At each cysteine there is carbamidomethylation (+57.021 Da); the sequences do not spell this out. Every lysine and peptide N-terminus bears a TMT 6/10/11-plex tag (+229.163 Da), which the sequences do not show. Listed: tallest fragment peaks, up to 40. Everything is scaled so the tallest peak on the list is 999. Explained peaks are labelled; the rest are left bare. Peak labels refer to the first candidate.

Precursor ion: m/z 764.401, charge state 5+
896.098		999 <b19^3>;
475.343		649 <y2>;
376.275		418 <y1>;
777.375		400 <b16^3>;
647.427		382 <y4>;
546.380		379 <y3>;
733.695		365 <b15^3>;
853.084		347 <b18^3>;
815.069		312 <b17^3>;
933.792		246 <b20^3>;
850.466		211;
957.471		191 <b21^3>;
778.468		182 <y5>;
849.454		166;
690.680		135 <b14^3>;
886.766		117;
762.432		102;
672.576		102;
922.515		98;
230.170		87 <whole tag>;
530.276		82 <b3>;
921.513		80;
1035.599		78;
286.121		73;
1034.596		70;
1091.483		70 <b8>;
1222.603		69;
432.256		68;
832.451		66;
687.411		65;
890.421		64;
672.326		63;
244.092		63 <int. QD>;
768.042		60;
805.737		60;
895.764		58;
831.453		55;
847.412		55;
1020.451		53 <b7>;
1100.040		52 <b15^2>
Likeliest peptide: GQDMETEAHQNKLEEMINELAVAMTAVK
Conf.: 99%
PTMs: only the fixed ones | Intensity explained: 75% | Bonds covered: 16 of 27 | Protein match: Transmembrane emp24 domain-containing protein 2 (Tmed2, Q9R0Q3) | Protein's organism: Mus musculus
Likely co-fragmented peptide: ANYLASPPLVIAYAIAGTVR, charge 3, m/z 763.78; its peaks: 432.256 [y4] | 687.411 [y7] | 762.432 [b5] | 921.513 [y9] | 1034.596 [y10]

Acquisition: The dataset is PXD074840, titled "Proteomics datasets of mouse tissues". Sample origin: Mus musculus. Tissue-resolved proteome and N-glycoproteome atlas of adult male and female C57BL/6N mice across many tissues. Each tissue was analysed as a TMT 11-plex set of five males and five females plus a pooled reference. Sample details: strain: C57BL/6N; sex: male and female mixed in TMT set. Proteins were proteolysed with trypsin. Mass spectrometer Orbitrap Exploris 240, fragmentation HCD.